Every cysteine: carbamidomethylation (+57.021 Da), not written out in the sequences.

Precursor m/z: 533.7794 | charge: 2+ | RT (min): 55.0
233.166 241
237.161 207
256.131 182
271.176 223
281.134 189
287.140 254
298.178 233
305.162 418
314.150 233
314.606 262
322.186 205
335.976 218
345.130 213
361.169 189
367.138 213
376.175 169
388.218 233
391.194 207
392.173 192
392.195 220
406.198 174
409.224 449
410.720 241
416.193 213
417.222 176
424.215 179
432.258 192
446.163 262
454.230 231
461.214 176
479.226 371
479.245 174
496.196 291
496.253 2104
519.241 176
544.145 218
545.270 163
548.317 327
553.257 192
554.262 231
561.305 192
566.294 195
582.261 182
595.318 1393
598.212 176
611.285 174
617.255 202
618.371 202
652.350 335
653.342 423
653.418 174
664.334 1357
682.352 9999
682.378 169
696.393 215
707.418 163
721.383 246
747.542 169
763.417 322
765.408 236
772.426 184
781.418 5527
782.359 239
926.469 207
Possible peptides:
1) DGLVSVSSFR (99%)
Formula: C46H75N13O16
Calculated monoisotopic mass: 1065.5455 Da
Cleavages seen: 6 of 9
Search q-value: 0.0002
From protein: Complement component 5 (c5, A0A8C9XJE4)
Location: 1064-1073
Residues the ladder does not order: D1-L3, F9-R10
Explained peaks: {"322.19": "y2", "409.22": "y3", "496.25": "y4", "595.32": "y5", "682.35": "y6", "781.42": "y7", "305.16": "y2-NH3", "392.20": "y3-NH3", "479.23": "y4-NH3", "664.33": "y6-H2O", "763.42": "y7-H2O", "454.23": "b5-H2O", "361.17": "int(SVSS)"}

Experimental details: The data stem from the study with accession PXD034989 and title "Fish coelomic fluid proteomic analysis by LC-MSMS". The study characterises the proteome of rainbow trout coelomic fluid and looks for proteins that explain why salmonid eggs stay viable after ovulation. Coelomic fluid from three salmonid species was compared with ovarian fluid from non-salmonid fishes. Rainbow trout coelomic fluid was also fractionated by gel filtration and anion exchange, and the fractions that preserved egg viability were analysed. Proteins were digested with trypsin. Acquisition was done on timsTOF Pro.